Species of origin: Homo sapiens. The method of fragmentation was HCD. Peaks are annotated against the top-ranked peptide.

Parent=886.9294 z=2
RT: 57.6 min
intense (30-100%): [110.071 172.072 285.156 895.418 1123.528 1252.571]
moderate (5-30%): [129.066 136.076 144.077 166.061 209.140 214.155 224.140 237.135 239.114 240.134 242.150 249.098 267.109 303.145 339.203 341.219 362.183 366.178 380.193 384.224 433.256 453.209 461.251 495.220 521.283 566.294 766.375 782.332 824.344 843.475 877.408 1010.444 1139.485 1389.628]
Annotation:
- y4, 566.29
- y6 +AE, 766.38
- y7 +E, 895.42
- y8 +D, 1010.44
- y9 +L, 1123.53
- y10 +E, 1252.57
- y11 +H, 1389.63
- b1 +(carb)-Q, 172.07
- b2 +L, 285.16
- b3 +V, 384.22
- b4 +H, 521.28
- y7-H2O, 877.41
- a1, 144.08
- internal VH-CO, 209.14
- internal VH, 237.14
- internal HE-CO, 239.11
- internal HE-H2O, 249.10
- internal HE, 267.11
- internal HEL-H2O, 362.18
- internal VHE, 366.18
- internal HEL, 380.19
- internal HELD, 495.22
- imm(H), 110.07
- imm(Y), 136.08
Top candidate: (carb)-QLVHELDEAEYRDI
How sure: 99%
Not ruled out: n/a
Molecular formula: C76H117N21O28 | Calculated monoisotopic mass: 1771.8377 Da | Matched intensity: 83% | Bond coverage: 9 of 13 | Protein match: Proteasome activator complex subunit 1 (PSME1, Q06323) | Location: 199-212 | Measured neutral mass: 1771.844 Da | Order taken from the database: A9-E10, Y11-I14